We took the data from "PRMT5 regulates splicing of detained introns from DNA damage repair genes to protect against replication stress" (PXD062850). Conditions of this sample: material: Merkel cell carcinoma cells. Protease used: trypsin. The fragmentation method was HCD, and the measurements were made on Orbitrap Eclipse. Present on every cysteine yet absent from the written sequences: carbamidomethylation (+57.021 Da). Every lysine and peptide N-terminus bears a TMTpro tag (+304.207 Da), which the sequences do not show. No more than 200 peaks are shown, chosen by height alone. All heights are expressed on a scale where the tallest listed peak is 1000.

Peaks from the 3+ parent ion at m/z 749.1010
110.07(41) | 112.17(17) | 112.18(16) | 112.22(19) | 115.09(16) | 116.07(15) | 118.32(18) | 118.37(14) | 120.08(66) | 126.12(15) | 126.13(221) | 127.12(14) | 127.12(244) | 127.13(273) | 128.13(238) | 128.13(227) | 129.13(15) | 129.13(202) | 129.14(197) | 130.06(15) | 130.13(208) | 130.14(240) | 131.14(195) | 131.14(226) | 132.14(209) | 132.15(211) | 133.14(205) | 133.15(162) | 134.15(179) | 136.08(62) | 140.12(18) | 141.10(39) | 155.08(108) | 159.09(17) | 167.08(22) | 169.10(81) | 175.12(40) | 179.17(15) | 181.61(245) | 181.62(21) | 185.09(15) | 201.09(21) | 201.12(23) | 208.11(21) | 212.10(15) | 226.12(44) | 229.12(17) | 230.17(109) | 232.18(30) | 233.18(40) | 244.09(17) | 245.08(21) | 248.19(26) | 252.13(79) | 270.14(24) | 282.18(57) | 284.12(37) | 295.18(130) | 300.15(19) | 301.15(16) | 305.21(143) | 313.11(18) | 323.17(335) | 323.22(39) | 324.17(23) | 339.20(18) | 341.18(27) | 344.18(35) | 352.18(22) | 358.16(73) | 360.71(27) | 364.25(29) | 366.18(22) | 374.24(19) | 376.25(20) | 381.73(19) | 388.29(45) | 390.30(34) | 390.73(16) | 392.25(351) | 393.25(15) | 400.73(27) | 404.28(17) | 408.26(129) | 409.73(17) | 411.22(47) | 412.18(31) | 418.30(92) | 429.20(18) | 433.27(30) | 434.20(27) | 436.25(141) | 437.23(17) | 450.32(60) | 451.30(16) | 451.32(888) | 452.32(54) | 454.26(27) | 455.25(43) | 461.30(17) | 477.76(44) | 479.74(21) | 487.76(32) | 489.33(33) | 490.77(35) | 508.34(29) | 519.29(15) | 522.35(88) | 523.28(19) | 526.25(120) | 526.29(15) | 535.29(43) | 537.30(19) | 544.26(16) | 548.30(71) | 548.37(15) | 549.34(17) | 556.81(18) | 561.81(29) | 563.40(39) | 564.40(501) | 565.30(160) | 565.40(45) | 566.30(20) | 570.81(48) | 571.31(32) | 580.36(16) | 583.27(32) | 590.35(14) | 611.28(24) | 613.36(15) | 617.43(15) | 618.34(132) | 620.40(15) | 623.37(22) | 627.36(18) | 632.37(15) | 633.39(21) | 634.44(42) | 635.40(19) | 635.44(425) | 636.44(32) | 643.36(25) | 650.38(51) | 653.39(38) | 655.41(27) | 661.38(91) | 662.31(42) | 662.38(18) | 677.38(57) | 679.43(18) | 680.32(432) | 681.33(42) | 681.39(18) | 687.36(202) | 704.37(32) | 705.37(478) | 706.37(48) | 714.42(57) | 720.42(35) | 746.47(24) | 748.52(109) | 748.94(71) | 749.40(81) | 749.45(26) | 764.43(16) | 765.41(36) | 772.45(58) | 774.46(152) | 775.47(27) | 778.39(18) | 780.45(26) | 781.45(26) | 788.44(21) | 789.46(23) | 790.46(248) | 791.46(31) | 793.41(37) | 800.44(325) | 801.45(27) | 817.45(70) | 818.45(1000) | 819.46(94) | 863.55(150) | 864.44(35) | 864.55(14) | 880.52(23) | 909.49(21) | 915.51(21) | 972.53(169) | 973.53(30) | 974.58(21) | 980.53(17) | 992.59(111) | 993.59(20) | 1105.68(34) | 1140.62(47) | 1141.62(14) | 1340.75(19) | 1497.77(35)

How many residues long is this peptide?
Residue count: 16.

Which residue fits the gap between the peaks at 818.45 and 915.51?
That is a gap of 97.06, so it matches proline (P) (residue mass 97.05).

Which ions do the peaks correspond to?
126.12,reporter ion
126.13,reporter ion
127.12,reporter ion
127.12,reporter ion
127.13,reporter ion
128.13,reporter ion
128.13,reporter ion
129.13,reporter ion
129.13,reporter ion
129.14,reporter ion
130.13,reporter ion
130.14,reporter ion
131.14,reporter ion
131.14,reporter ion
132.14,reporter ion
132.15,reporter ion
133.14,reporter ion
133.15,reporter ion
134.15,reporter ion
141.10,internal PA-CO
155.08,internal PG
169.10,internal PA
201.12,internal SL
226.12,internal GPA
229.12,internal DI
245.08,internal ED
252.13,internal PGP
282.18,internal PAL
300.15,internal DIA
305.21,whole tag
323.17,internal PGPA
324.17,internal PGPA iso1
339.20,internal GPAL
358.16,internal LED
364.25,a1
392.25,b1
393.25,b1 iso1
411.22,internal PALE
429.20,internal ALED
436.25,internal PGPAL
451.32,y1
452.32,y1 iso1
461.30,a2
526.25,internal PALED
564.40,y2
565.30,internal PGPALE
565.40,y2 iso1
566.30,internal PGPALE iso1
590.35,a3
617.43,y3-H2O
618.34,b3
635.44,y3
636.44,y3 iso1
677.38,a4
687.36,b4-H2O
705.37,b4
706.37,b4 iso1
714.42,y11 2+
790.46,a5
791.46,a5 iso1
800.44,b5-H2O
801.45,b5-H2O iso1
818.45,b5
819.46,b5 iso1
863.55,y5
864.55,y5 iso1
915.51,b6
972.53,b7
973.53,b7 iso1
974.58,y6-H2O
992.59,y6
993.59,y6 iso1
1105.68,y7
1140.62,b9
1141.62,b9 iso1
1497.77,b12

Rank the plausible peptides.
SPESLPGPALEDIAIK
Certainty: 0.99
Other contenders: -